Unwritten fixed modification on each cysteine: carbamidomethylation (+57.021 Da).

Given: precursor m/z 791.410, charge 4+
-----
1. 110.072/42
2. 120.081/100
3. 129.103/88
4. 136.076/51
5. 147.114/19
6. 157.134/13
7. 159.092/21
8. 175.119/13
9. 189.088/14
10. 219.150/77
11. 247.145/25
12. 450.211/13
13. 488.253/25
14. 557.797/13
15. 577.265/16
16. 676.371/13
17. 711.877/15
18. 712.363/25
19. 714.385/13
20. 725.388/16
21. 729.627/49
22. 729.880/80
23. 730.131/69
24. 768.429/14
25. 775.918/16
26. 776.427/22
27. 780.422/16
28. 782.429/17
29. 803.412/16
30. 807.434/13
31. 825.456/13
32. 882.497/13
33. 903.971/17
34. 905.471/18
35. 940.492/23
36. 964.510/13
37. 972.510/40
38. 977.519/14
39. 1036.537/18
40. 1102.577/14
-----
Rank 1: FVPSQ[+0.9840]HYVYMFLVKWQDLSEKVVYR
Assignment confidence: 0.65
Also possible: FVPSQHYVYMFLVKWQDLSEKVVYR via the M+1 peak [0.25]
A deamidated peptide is hard to tell from a heavier isotope of the unmodified one.
From protein: Neutrophil cytosol factor 1 (NCF1, P14598)
Residues: 18-42
Peaks accounted for under the best match:
110.072	Imm-H
120.081	Imm-F
136.076	Imm-Y
159.092	Imm-W
175.119	y1
219.150	a2
247.145	b2
711.877	y11++
729.880	y23++++
730.131	y23++++ 13C
768.429	y18+++
775.918	y12++
776.427	y6-NH3
825.456	y13++
940.492	y22+++
1102.577	y17++

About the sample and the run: The sample was obtained from Homo sapiens. Protein cleavage by trypsin. Fragmentation by HCD.